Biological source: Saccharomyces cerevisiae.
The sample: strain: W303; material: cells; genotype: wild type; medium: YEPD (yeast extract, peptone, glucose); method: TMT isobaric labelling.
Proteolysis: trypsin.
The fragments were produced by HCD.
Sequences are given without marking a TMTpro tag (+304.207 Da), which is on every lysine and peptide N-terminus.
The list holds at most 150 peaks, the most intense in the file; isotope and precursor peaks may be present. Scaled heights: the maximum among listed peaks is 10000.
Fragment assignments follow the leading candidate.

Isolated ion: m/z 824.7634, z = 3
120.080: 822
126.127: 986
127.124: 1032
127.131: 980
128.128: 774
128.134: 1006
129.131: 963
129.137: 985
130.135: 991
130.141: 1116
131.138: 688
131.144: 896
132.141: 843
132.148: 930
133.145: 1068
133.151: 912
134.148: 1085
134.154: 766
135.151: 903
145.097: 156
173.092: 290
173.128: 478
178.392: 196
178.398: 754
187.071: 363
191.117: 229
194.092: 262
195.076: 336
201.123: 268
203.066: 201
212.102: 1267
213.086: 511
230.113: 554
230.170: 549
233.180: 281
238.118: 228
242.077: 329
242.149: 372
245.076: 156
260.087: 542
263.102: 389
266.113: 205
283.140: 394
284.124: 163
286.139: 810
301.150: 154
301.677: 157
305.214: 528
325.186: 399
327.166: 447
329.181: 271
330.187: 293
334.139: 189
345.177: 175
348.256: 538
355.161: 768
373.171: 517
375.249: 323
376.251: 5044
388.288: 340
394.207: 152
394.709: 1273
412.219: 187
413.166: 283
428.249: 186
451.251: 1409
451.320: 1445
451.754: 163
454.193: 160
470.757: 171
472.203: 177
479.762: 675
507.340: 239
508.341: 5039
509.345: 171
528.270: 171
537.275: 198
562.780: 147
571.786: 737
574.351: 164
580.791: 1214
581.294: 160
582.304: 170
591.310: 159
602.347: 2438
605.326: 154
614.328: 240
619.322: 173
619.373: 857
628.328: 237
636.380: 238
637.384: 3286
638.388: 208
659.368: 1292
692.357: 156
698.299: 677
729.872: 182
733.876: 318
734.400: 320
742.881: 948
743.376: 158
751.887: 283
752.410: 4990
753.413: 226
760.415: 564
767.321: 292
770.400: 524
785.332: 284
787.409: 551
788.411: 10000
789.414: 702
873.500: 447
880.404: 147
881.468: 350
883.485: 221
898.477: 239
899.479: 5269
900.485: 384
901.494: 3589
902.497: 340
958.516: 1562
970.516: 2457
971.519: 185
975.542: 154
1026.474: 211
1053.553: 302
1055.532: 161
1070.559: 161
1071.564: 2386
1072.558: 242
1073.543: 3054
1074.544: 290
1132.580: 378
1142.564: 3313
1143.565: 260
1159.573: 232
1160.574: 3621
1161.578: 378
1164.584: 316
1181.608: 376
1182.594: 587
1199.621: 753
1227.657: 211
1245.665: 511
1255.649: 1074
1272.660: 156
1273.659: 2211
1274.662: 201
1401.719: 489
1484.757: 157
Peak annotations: 451.320 is y1+; 508.341 is y2+; 637.384 is y3+; 752.410 is y4+; 899.479 is y5+; 970.516 is y6+; 1071.564 is y7+; 1199.621 is y8+; 376.251 is b1+; 602.347 is b3+; 659.368 is b4+; 788.411 is b5+; 901.494 is b6+; 958.516 is b7+; 1073.543 is b8+; 1160.574 is b9+; 1273.659 is b10+; 1401.719 is b11+; 619.373 is y3-H2O+; 734.400 is y4-H2O+; 881.468 is y5-H2O+; 1053.553 is y7-H2O+; 1181.608 is y8-H2O+; 1182.594 is y8-NH3+; 591.310 is y8-H2O++; 770.400 is b5-H2O+; 883.485 is b6-H2O+; 1055.532 is b8-H2O+; 1142.564 is b9-H2O+; 1255.649 is b10-H2O+; 1484.757 is b12-H2O+; 348.256 is a1+; 574.351 is a3+; 760.415 is a5+; 873.500 is a6+; 1132.580 is a9+; 1245.665 is a10+; 145.097 is internal-TA-CO; 173.092 is internal-TA; 173.128 is internal-SL-CO; 187.071 is internal-EG; 201.123 is internal-SL; 203.066 is internal-DS; 212.102 is internal-QT-H2O; 230.113 is internal-QT; 242.077 is internal-GDS-H2O; 242.149 is internal-LQ; 245.076 is internal-DE; 260.087 is internal-GDS; 263.102 is internal-FD; 266.113 is internal-PEG-H2O; 283.140 is internal-QTA-H2O; 284.124 is internal-PEG; 286.139 is internal-LGD; 301.150 is internal-QTA; 329.181 is internal-SLQ; 334.139 is internal-AFD; 373.171 is internal-LGDS; 413.166 is internal-PEGE; 120.080 is imm F; 305.214 is cleaved tag; 126.127 is reporter ion; 127.124 is reporter ion; 127.131 is reporter ion; 128.128 is reporter ion; 128.134 is reporter ion; 129.131 is reporter ion; 129.137 is reporter ion; 130.135 is reporter ion; 130.141 is reporter ion; 131.138 is reporter ion; 131.144 is reporter ion; 132.141 is reporter ion; 132.148 is reporter ion; 133.145 is reporter ion; 133.151 is reporter ion; 134.148 is reporter ion; 134.154 is reporter ion; 135.151 is reporter ion; 509.345 is y2+ 13C; 638.388 is y3+ 13C; 753.413 is y4+ 13C; 789.414 is b5+ 13C; 900.485 is y5+ 13C; 902.497 is b6+ 13C; 971.519 is y6+ 13C; 1072.558 is y7+ 13C; 1074.544 is b8+ 13C; 1143.565 is b9-H2O+ 13C; 1161.578 is b9+ 13C; 1274.662 is b10+ 13C
Plausible peptides:
- APEGELGDSLQTAFDEGK | 0.99
Calculated mass: 2471.2677 Da
Explained intensity: 83%
Protein: Eukaryotic translation initiation factor 5A-1 (HYP2, P23301)
Observed mass: 2471.268 Da
Residues whose order the peaks leave open: P2-E3